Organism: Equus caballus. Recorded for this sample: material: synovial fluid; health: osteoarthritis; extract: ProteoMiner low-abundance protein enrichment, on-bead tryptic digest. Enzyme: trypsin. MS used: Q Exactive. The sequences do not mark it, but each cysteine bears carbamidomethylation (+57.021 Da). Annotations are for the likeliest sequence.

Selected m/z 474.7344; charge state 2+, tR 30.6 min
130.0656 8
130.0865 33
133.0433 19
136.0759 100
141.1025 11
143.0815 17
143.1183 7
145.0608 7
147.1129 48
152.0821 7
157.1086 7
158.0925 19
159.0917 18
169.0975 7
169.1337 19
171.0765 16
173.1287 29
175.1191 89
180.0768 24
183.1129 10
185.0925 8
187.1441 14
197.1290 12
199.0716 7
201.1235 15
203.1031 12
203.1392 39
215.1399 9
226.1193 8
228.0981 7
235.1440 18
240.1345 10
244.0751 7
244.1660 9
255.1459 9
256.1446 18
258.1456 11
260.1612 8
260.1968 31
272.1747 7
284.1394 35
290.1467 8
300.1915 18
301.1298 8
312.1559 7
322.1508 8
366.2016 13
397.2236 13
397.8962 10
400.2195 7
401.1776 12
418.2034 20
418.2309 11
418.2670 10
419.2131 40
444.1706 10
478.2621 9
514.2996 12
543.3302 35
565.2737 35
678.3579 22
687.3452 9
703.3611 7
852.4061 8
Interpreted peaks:
147.1129	y1
260.1968	y2
543.3302	y4
703.3611	y5
145.0608	b2
130.0865	y1-NH3
228.0981	b3-H2O
133.0433	immonium C(cam)
159.0917	immonium W
Rank 1: GSTCPWLK - very high
Molecular formula: C42H65N11O12S
Theoretical neutral mass: 947.4535 Da
Precursor mass error: +0.8 ppm
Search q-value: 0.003
From protein: Protein AMBP (AMBP, A0A5F5PEG5)
Residues: 50-57
Organism: Equus caballus
Measured neutral mass: 947.454 Da
Residues whose order the peaks leave open: G1-S2, P5-W6